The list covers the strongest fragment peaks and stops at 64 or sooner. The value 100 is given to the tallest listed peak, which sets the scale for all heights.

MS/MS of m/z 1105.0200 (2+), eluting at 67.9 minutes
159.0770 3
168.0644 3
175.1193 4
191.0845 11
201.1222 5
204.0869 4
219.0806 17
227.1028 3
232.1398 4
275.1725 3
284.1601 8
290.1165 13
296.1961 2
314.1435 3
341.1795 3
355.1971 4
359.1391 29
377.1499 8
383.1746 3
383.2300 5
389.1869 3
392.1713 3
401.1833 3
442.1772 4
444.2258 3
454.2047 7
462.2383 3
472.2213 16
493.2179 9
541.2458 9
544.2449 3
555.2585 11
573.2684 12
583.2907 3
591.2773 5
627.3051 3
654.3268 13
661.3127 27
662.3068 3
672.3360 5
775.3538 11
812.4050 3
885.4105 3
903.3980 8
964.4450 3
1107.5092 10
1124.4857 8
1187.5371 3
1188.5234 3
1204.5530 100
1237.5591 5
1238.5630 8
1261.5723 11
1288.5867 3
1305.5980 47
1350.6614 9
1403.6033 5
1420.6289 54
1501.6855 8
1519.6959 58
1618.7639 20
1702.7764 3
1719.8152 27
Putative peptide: SMASITVVDTPGFQNPATC(+57.02)GR (prob. 99%)
Modified residues: carbamidomethylation on C19 | Molecular formula: C92H149N27O32S2 | Theoretical neutral mass: 2208.0303 Da | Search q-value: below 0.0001 | From protein: Myosin motor domain-containing protein (DPMN_000729, A0A9D4MHX9) | Organism: Dreissena polymorpha | Observed mass: 2208.025 Da | Stretches of unproven order: S1-M2, G12-F13, P16-A17
Identified fragments:
159.0770	internal AS
175.1193	y1
191.0845	a2
201.1222	internal SI
219.0806	b2
232.1398	y2
290.1165	b3
359.1391	b4-H2O
377.1499	b4
392.1713	y3
472.2213	b5-H2O
493.2179	y4
573.2684	b6-H2O
591.2773	b6
661.3127	y6
672.3360	b7-H2O
775.3538	y7
885.4105	y8-H2O
903.3980	y8
1107.5092	y10
1187.5371	y11-NH3
1204.5530	y11
1288.5867	y12-NH3
1305.5980	y12
1403.6033	y13-NH3
1420.6289	y13
1501.6855	y14-H2O
1519.6959	y14
1618.7639	y15
1702.7764	y16-NH3
1719.8152	y16

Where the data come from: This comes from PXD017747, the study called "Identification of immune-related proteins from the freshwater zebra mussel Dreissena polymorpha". Taxon: Dreissena polymorpha. The sample was digested using trypsin. Measurements were performed with Q Exactive HF as the instrument.